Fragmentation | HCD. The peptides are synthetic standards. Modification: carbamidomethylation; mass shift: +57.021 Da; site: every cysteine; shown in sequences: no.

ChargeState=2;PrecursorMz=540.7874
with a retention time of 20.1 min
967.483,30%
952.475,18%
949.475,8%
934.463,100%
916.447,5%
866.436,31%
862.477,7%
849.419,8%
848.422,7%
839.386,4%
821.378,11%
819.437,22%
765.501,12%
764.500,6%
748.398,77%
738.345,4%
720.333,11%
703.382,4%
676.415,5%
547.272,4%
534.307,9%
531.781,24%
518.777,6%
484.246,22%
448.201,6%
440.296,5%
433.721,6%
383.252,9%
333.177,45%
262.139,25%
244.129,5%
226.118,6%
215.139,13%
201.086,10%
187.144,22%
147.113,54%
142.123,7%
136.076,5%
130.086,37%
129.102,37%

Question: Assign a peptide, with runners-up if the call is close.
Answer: LTYRVDADK (0.99)

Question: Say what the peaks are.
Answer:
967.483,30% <y8>
952.475,18% <unknown>
949.475,8% <y8-H2O>
934.463,100% <b8>
916.447,5% <b8-H2O>
866.436,31% <y7>
862.477,7% <unknown>
849.419,8% <unknown>
848.422,7% <y7-H2O>
839.386,4% <unknown>
821.378,11% <unknown>
819.437,22% <b7>
765.501,12% <unknown>
764.500,6% <unknown>
748.398,77% <b6>
738.345,4% <unknown>
720.333,11% <unknown>
703.382,4% <unknown>
676.415,5% <unknown>
547.272,4% <y5>
534.307,9% <b4>
531.781,24% <precursor-H2O^2>
518.777,6% <unknown>
484.246,22% <y8^2>
448.201,6% <y4>
440.296,5% <unknown>
433.721,6% <y7^2>
383.252,9% <unknown>
333.177,45% <y3>
262.139,25% <y2>
244.129,5% <y2-H2O>
226.118,6% <unknown>
215.139,13% <b2>
201.086,10% <unknown>
187.144,22% <a2>
147.113,54% <y1>
142.123,7% <unknown>
136.076,5% <imm Y>
130.086,37% <y1-NH3>
129.102,37% <y1-H2O>